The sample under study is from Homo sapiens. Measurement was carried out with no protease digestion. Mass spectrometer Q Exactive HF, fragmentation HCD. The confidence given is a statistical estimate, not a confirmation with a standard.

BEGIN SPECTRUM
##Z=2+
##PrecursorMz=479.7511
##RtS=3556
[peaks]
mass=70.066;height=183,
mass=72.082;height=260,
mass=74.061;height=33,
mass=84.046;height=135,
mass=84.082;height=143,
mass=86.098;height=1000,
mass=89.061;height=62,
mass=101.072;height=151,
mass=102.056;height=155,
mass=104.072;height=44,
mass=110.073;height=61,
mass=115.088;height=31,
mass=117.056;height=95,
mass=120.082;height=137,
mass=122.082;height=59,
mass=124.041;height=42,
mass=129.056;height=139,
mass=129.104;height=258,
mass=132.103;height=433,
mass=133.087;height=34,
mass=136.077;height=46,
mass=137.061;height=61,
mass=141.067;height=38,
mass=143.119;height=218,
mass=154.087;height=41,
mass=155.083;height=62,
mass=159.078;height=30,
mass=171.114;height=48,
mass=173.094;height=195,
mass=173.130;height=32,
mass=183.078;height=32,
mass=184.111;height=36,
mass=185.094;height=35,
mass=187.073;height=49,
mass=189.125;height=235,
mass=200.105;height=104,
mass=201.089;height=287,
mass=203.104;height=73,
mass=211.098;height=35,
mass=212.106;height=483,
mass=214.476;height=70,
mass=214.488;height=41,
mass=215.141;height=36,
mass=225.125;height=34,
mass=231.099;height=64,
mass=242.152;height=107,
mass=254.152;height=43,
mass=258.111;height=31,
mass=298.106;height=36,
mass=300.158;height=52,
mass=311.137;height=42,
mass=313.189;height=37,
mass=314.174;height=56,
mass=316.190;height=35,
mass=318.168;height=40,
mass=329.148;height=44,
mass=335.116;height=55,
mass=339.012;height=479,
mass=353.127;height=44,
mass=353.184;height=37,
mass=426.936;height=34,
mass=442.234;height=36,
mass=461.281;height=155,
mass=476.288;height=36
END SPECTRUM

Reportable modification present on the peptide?
No, none to report.

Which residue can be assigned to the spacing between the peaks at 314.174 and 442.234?
The gap is 128.060, which matches glutamine (Q), residue mass 128.059.

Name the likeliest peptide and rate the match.
AELQAQEGL 99%

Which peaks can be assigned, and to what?
84.046 is imm E-H2O; 86.098 is imm L/I; 101.072 is imm Q; 102.056 is imm E; 132.103 is y1; 171.114 is y2-H2O; 173.094 is a2; 183.078 is b2-H2O; 189.125 is y2; 201.089 is b2; 300.158 is y3-H2O; 311.137 is AQE-H2O internal; 313.189 is LQA internal; 314.174 is b3; 318.168 is y3; 329.148 is AQE internal; 442.234 is b4

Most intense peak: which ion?
The annotation at m/z 86.098 is imm L/I, which stands for the immonium ion of leucine or isoleucine.